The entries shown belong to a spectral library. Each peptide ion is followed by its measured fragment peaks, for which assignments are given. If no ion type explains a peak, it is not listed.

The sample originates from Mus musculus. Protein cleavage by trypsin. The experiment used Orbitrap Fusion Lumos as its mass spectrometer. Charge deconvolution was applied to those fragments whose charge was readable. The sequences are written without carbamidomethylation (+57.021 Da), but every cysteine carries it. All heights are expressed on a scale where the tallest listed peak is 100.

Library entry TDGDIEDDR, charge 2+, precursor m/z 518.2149
173.056|3 <int(DG)>
175.119|10 <y1>
189.087|18 <a2>
217.082|34 <b2>
256.093|2 <b3-H2O>
274.103|5 <b3>
288.082|3 <int(DGD)>
290.146|15 <y2>
324.154|1 <y5²⁺>
371.120|11 <b4-H2O>
389.130|15 <b4>
405.172|9 <y3>
474.219|4 <a5>
484.203|2 <b5-H2O>
502.215|2 <b5>
534.216|40 <y4>
647.299|33 <y5>
762.325|13 <y6>
819.348|100 <y7>
916.365|2 <y8-H2O>
934.374|24 <y8>
1035.418|35 <parent>
Match probability: 99%

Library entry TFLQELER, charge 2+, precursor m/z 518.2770
120.081|7 <imm. F>
175.119|3 <y1>
221.128|52 <a2>
233.165|3 <int(FL-CO)>
242.150|3 <int(LQ)>
249.123|29 <b2>
261.159|1 <int(FL)>
304.161|2 <y2>
362.207|3 <b3>
385.706|2 <y6-NH3²⁺>
417.246|4 <y3>
467.754|2 <y7²⁺>
546.288|19 <y4>
656.335|2 <y5-H2O>
657.319|4 <y5-NH3>
674.346|43 <y5>
787.430|100 <y6>
934.499|5 <y7>
Match probability: 99%

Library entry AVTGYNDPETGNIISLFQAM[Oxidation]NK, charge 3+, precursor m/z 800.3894
120.081|7 <imm. F>
147.112|5 <y1>
171.112|5 <b2>
272.161|4 <b3>
479.227|14 <y4>
607.287|7 <y5>
638.835|4 <y11-H2O²⁺>
703.307|4 <b7-H2O>
721.319|6 <b7>
754.355|38 <y6>
867.435|9 <y7>
890.469|11 <y8-CH4SO>
947.400|4 <b9>
954.471|100 <y8>
1003.554|19 <y9-CH4SO>
1067.559|46 <y9>
1219.523|57 <b12>
1315.574|5 <b13-NH3>
1332.600|20 <b13>
Match probability: 99%